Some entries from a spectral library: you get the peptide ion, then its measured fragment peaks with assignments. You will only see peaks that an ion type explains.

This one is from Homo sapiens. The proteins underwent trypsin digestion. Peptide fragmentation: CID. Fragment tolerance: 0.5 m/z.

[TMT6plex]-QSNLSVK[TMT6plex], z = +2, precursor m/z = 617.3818
1) m/z:358.2 relInt:23 id:b1 or y1-H2O
2) m/z:376.2 relInt:42 id:y1
3) m/z:445.2 relInt:8 id:b2
4) m/z:475.3 relInt:12 id:y2
5) m/z:559.2 relInt:17 id:b3
6) m/z:562.2 relInt:28 id:y3
7) m/z:608.6 relInt:100 id:prec-H2O++
8) m/z:644.2 relInt:7 id:a4
9) m/z:672.2 relInt:14 id:b4
10) m/z:675.3 relInt:12 id:y4
11) m/z:759.2 relInt:14 id:b5
12) m/z:789.3 relInt:12 id:y5
13) m/z:840.3 relInt:8 id:b6-H2O
14) m/z:858.3 relInt:18 id:b6
15) m/z:876.3 relInt:39 id:y6
16) m/z:877.3 relInt:9 id:y6 isotope
Certainty: almost certain, 99%

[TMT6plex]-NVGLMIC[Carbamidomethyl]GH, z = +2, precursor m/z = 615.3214
1) m/z:213.1 relInt:24 id:y2
2) m/z:344.1 relInt:11 id:b1
3) m/z:373.1 relInt:56 id:y3
4) m/z:425.3 relInt:12 id:b2-H2O
5) m/z:443.2 relInt:12 id:b2
6) m/z:486.1 relInt:23 id:y4
7) m/z:500.2 relInt:36 id:b3
8) m/z:606.5 relInt:61 id:prec-H2O++
9) m/z:744.2 relInt:74 id:b5
10) m/z:745.4 relInt:13 id:b5 isotope
11) m/z:787.2 relInt:13 id:y7
12) m/z:857.4 relInt:85 id:b6
13) m/z:858.4 relInt:14 id:b6 isotope
14) m/z:1017.4 relInt:46 id:b7
15) m/z:1018.5 relInt:11 id:b7 isotope
16) m/z:1074.6 relInt:100 id:b8
Certainty: almost certain, 99%